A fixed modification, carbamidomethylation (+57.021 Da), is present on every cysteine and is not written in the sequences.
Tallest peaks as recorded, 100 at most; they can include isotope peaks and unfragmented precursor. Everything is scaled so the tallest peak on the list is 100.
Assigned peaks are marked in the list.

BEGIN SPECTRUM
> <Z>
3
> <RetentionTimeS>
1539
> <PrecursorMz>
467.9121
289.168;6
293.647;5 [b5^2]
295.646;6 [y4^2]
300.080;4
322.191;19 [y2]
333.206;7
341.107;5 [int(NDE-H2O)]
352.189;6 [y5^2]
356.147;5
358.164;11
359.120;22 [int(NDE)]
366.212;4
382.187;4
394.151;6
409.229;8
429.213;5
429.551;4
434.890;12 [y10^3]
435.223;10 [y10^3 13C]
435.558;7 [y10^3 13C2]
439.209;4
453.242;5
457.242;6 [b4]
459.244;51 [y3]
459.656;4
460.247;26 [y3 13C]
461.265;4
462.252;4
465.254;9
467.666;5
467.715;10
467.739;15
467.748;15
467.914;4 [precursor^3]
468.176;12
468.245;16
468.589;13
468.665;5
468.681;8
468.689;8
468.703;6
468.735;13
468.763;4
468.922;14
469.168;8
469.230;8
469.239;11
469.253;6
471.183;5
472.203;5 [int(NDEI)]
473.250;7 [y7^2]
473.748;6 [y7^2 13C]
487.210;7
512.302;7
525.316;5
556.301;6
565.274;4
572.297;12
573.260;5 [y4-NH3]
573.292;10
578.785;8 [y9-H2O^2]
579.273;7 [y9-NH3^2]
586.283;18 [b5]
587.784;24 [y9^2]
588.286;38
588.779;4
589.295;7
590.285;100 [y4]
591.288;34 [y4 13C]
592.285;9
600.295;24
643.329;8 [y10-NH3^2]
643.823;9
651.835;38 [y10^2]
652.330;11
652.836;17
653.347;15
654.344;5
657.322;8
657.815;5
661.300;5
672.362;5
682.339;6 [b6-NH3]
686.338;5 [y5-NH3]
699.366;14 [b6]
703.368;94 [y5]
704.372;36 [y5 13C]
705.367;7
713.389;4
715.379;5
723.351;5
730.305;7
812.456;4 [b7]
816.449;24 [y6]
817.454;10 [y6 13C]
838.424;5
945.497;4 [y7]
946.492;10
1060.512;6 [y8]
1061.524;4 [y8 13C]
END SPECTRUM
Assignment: VKNDEILMHFR
Probability: 99%
Not ruled out: nothing close
Calculated monoisotopic mass: 1400.7235 Da | Precursor mass error: -6.4 ppm | Bond coverage: 9 of 10 | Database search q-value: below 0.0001 | Observed mass: 1400.714 Da

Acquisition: In terms of species, the sample is from Flavobacterium sp. F52. Sample conditions: strain: DSM2064 (UW101); material: whole cells; medium: minimal A medium with xyloglucan. Protein digestion was performed with trypsin. Recorded on Orbitrap Fusion.